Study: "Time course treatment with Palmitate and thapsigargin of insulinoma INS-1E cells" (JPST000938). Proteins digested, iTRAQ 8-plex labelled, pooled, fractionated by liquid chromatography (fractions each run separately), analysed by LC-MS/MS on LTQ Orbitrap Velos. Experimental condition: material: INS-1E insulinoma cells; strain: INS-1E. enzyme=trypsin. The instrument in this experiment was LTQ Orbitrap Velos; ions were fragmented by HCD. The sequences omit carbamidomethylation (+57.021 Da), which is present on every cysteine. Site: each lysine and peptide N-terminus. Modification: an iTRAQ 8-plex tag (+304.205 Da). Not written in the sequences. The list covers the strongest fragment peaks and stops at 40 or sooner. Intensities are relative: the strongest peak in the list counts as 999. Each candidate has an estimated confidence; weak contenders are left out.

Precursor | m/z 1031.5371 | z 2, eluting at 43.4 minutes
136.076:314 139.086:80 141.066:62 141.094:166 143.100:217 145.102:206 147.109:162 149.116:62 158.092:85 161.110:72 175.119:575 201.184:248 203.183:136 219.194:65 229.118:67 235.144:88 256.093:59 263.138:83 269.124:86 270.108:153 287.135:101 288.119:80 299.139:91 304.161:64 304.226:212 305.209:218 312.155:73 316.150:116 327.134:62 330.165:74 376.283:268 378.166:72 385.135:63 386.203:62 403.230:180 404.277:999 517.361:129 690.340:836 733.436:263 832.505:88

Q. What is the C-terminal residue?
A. Arginine, written R.

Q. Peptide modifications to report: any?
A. Negative.

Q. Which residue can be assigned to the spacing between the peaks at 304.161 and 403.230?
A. The spacing comes out at 99.069. That corresponds to valine (V), residue mass 99.068.

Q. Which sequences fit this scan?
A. VITDVYYVDGTEVER
Confidence: 99%

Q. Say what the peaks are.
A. 404.277 is b1; 690.340 is y6; 175.119 is y1; 136.076 is imm Y; 376.283 is a1; 733.436 is b4; 305.209 is cleaved tag; 403.230 is y3; 270.108 is int GTE-H2O; 517.361 is b2; 316.150 is int TDV; 287.135 is y2-NH3; 299.139 is int YY-CO; 235.144 is int VY-CO; 832.505 is b5; 158.092 is y1-NH3; 263.138 is int VY; 288.119 is int GTE; 330.165 is int ITD; 312.155 is int ITD-H2O; 378.166 is int DVY; 229.118 is int EV; 304.161 is y2; 327.134 is int YY; 386.203 is y3-NH3

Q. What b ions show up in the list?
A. b1, b2, b4 and b5.

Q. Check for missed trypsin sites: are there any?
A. No, none.